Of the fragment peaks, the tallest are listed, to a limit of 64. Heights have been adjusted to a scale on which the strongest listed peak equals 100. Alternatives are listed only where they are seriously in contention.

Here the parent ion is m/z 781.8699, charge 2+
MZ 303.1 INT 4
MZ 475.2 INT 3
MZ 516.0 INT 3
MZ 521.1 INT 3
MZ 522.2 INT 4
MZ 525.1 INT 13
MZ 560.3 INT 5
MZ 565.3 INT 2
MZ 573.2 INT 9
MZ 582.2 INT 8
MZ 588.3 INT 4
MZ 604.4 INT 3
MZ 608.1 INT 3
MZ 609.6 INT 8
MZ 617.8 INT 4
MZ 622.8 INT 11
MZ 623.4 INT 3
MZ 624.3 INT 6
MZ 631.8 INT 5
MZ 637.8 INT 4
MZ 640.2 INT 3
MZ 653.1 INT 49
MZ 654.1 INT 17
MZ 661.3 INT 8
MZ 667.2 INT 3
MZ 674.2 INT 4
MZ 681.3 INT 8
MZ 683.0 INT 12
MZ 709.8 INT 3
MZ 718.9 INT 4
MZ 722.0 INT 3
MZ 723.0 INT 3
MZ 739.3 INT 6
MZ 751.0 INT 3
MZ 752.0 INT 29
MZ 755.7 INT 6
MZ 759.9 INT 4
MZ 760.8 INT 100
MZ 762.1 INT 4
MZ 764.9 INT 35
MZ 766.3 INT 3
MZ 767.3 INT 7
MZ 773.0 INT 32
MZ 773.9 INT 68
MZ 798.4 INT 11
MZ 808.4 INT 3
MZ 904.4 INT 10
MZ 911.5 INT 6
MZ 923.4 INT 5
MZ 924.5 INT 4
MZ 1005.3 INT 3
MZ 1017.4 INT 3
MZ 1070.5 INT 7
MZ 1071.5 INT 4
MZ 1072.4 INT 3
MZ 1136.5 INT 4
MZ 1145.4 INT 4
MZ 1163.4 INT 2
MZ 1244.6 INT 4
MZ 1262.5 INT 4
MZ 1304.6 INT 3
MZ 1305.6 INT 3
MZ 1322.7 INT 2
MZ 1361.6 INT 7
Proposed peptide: (+43.01)-GGTPHFDYVAGEAAK
Confidence: 0.80
Identified fragments: 573.2 b11^2+ | 604.4 y11^2+ | 640.2 b6 | 653.1 y12^2+ | 773.0 precursor-H2O^2+ | 808.4 y8 | 923.4 y9 | 924.5 y9 isotope | 1017.4 b9 | 1145.4 b11 | 1304.6 y12 | 1305.6 y12 isotope

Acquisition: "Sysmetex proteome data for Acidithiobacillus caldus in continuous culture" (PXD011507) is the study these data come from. organism=Acidithiobacillus caldus. The sample: strain: DSM 8584; genome: GCF_000175575.2; setting: axenic continuous culture, 38 °C; medium: Mackintosh basal salt medium with 5 mM potassium tetrathionate, pH 2.0. The protein sample was treated with trypsin for digestion. Recorded with CID fragmentation (instrument: LTQ Orbitrap Elite). Fragment masses are of low resolution, good to about 0.5 m/z.